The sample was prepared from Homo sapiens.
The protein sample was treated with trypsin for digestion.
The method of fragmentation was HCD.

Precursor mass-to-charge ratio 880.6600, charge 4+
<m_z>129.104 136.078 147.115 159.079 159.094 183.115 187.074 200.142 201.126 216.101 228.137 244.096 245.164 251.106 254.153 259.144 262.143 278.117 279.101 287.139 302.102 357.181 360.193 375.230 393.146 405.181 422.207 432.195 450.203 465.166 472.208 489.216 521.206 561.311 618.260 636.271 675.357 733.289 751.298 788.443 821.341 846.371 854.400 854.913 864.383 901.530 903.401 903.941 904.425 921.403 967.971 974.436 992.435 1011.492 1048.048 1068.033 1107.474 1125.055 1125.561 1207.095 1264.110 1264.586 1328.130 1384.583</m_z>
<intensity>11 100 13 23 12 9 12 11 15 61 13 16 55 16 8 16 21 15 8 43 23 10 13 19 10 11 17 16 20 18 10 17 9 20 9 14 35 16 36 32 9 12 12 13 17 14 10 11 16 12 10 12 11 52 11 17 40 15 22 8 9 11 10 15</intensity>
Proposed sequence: TGGAYGEDLGADYN[Deamidated]LSQVC[Carbamidomethyl]DGKVSVHVIEGDHR
Probability: 80%
Not ruled out: TGGAYGEDLGADYNLSQVC[Carbamidomethyl]DGKVSVHVIEGDHR as its M+1 isotope 10%; something else 10%
Measured neutral mass: 3518.611 Da
Ions assigned, taking the likeliest candidate: y(16)^2+ 903.941 | y(17)^2+ 967.971 | y(18)^2+ 1011.492 | y(19)^2+ 1068.033 | y(20)^2+ 1125.561 | y(21)^2+ 1207.095 | y(22)^2+ 1264.586 | b(2) 159.079 | b(3) 216.101 | b(4) 287.139 | b(5) 450.203 | b(7) 636.271 | b(8) 751.298 | b(9) 864.383 | b(10) 921.403 | b(11) 992.435 | b(12) 1107.474 | b(5)-H2O 432.195 | b(6)-H2O 489.216 | b(7)-H2O 618.260 | b(8)-H2O 733.289 | b(9)-H2O 846.371 | b(10)-H2O 903.401 | b(11)-H2O 974.436 | a(4) 259.144 | a(5) 422.207 | int LS-H2O 183.115 | int GE 187.074 | int QV-CO 200.142 | int LS 201.126 | int QV 228.137 | int GAD 244.096 | int DY-CO 251.106 | int DY 279.101 | int GED 302.102 | int DLGA 357.181 | int YGED 465.166 | imm. Y 136.078